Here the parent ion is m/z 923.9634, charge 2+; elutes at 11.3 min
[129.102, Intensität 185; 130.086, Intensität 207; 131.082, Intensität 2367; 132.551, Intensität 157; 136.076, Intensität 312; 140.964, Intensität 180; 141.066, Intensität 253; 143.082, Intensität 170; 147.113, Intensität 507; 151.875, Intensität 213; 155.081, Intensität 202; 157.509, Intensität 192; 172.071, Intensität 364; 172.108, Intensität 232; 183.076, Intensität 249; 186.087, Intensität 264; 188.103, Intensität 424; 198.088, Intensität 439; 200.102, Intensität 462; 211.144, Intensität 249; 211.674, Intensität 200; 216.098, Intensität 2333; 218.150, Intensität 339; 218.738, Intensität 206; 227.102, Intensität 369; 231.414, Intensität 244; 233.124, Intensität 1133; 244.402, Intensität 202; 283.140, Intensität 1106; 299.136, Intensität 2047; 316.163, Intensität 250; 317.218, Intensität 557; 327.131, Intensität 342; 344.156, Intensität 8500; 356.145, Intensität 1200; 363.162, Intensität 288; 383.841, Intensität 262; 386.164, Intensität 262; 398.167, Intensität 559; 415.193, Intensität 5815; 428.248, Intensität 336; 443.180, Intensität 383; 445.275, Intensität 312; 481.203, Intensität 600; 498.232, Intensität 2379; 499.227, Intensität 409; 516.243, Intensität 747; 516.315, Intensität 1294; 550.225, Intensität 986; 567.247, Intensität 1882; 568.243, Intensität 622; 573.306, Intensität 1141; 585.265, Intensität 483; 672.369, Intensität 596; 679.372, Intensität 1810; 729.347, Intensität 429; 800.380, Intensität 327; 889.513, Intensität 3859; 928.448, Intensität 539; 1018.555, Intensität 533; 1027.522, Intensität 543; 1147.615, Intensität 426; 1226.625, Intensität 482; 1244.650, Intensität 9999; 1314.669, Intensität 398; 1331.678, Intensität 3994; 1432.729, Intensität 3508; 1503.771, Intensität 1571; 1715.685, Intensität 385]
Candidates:
1. [Carbamidomethyl]-TGQATSPEEPIYAQVAK [medium]
Precursor neutral mass: 1845.912 Da
Assigned peaks: 129.102 is y1-H2O+ | 130.086 is y1-NH3+ | 131.082 is a1+ | 136.076 is imm(Y) | 147.113 is y1+ | 172.108 is internal-QA-CO | 186.087 is internal-GQ | 188.103 is a2+ | 198.088 is b2-H2O+ | 200.102 is internal-QA | 211.144 is internal-PI | 216.098 is b2+ | 218.150 is y2+ | 227.102 is internal-PE | 316.163 is a3+ | 317.218 is y3+ | 327.131 is b3-NH3+ | 344.156 is b3+ | 356.145 is internal-PEE | 398.167 is b4-NH3+ | 415.193 is b4+ | 428.248 is y4-NH3+ | 443.180 is internal-SPEE | 445.275 is y4+ | 498.232 is b5-H2O+ | 516.243 is b5+ | 516.315 is y5+ | 573.306 is internal-PIYAQ | 585.265 is b6-H2O+ | 672.369 is internal-PIYAQV | 679.372 is y6+ | 729.347 is internal-PEEPIY | 889.513 is y8+ | 1018.555 is y9+ | 1244.650 is y11+ | 1331.678 is y12+ | 1432.729 is y13+ | 1503.771 is y14+

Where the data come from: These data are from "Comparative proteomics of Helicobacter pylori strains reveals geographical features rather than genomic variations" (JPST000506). Sample conditions: organism: Helicobacter pylori. Proteins were proteolysed with trypsin.